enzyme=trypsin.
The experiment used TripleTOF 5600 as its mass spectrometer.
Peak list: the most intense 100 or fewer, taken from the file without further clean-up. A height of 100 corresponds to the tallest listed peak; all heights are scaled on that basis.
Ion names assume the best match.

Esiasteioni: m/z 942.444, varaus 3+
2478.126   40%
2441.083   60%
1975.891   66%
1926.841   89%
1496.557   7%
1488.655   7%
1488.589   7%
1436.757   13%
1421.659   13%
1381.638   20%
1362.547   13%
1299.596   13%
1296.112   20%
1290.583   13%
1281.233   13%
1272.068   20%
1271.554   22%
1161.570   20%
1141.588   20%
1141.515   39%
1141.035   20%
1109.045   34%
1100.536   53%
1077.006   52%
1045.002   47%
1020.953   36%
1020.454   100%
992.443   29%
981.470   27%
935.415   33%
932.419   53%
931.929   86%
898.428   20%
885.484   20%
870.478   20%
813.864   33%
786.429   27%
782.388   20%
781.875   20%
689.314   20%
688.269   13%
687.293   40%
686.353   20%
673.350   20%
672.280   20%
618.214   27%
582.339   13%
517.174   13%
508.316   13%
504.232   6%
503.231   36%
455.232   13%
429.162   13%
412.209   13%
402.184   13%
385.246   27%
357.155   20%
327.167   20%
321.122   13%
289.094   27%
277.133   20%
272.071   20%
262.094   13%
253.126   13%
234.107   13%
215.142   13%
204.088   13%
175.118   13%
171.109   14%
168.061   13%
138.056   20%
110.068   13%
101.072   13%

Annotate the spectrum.
Q immonium 101.072
y1 175.118
b4 385.246
C[+57.0215]QL internal 402.184
LTC[+57.0215]Q internal 503.231
LTC[+57.0215]Q internal+i 504.232
y5-NH3 672.280
y5 689.314
b7 786.429
y12²⁺ 813.864
y14²⁺ 935.415
y7 992.443
y16²⁺ 1020.454
y16²⁺+i 1020.953
y17-CH4SO²⁺ 1045.002
y17²⁺ 1077.006
b19-NH3²⁺ 1109.045
y18²⁺ 1141.035
y20²⁺ 1271.554
y10-H2O 1362.547
y15 1926.841
y19 2441.083
y20-CH4SO 2478.126

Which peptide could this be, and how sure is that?
GILTC[+57.0215]QLIGQDVFWSDRM[+15.9949]PQC[+57.0215]ER 99%

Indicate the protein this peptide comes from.
Membrane cofactor protein (LOC100736569, A0A8D1VQH9), residues 144 to 166 (not unique: other genes encoding it, 1).

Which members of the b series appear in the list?
b4 and b7.